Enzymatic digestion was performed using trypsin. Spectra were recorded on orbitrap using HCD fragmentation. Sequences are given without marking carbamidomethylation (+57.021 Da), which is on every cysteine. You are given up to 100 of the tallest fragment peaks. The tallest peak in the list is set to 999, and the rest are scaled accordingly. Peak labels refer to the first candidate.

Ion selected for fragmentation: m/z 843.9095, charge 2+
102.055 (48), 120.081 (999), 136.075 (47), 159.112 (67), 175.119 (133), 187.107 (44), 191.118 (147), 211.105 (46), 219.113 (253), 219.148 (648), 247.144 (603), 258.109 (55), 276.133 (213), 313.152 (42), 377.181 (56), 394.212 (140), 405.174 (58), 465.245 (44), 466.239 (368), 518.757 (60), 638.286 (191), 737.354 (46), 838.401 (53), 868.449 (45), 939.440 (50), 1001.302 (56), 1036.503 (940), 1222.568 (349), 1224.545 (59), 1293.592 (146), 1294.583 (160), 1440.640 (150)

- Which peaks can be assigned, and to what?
  y1+ (175.119), y4+ (466.239), y6+ (638.286), y7+ (737.354), y8+ (838.401), y9+ (939.440), y10+ (1036.503), y10++ (518.757), y12+ (1222.568), y13+ (1293.592), b2+ (247.144), b3+ (394.212), b4+ (465.245), a2+ (219.148), FA-CO internal (191.118), FA internal (219.113), AGE internal (258.109), FAG internal (276.133), FAGE internal (405.174), E immonium (102.055), F immonium (120.081), Y immonium (136.075)

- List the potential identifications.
  FVFAGEPTTVGDGYAR [0.99]

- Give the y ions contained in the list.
  y1, y4, y6, y7, y8, y9, y10, y12 and y13.

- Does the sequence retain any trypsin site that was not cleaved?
  No site was missed.

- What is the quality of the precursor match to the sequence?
  The theoretical value, m/z 843.9097, yields a relative error of -0.3 ppm.

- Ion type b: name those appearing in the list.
  b2, b3 and b4.